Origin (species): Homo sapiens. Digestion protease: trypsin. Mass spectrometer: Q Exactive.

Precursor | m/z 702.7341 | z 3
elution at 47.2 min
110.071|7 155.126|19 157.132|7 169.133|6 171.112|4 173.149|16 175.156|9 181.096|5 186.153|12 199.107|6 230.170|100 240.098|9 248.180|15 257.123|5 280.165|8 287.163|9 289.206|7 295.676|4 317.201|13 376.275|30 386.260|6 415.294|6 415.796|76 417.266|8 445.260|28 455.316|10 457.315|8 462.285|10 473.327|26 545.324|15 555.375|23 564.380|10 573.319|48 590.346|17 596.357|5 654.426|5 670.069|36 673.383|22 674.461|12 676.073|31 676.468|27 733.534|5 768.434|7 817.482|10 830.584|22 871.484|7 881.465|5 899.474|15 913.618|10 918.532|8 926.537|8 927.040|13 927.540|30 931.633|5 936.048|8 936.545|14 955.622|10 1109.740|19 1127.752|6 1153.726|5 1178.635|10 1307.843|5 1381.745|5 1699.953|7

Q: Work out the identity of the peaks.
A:
m/z 376.275: y1
m/z 733.534: y2
m/z 830.584: y3
m/z 415.796: y3²⁺
m/z 317.201: b1
m/z 445.260: b2
m/z 573.319: b3
m/z 899.474: b6
m/z 913.618: y4-H3PO4
m/z 457.315: y4-H3PO4²⁺
m/z 1109.740: y6-H3PO4
m/z 555.375: y6-H3PO4²⁺
m/z 1307.843: y8-H3PO4
m/z 654.426: y8-H3PO4²⁺
m/z 881.465: b6-H2O
m/z 1178.635: b9-H3PO4
m/z 289.206: a1
m/z 417.266: a2
m/z 545.324: a3
m/z 871.484: a6
m/z 670.069: prec-H3PO4³⁺
m/z 171.112: int PT-CO
m/z 181.096: int PT-H2O
m/z 199.107: int PT
m/z 257.123: int QQ
m/z 455.316: int PK[+229.1629]
m/z 230.170: tag ion

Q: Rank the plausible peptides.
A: [+229.1629]-SQQQPTPVT[+79.9663]PK[+229.1629]K[+229.1629] [90%] or [+229.1629]-SQQQPT[+79.9663]PVTPK[+229.1629]K[+229.1629] [10%]
These differ only in where the modification sits.

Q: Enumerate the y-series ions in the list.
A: y1, y2 and y3.

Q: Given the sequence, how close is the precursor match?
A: Taking 702.7358 as the calculated m/z, the error equals -2.4 ppm.

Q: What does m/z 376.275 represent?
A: It is y1 at m/z 376.275: the last residue (K), charge 1+.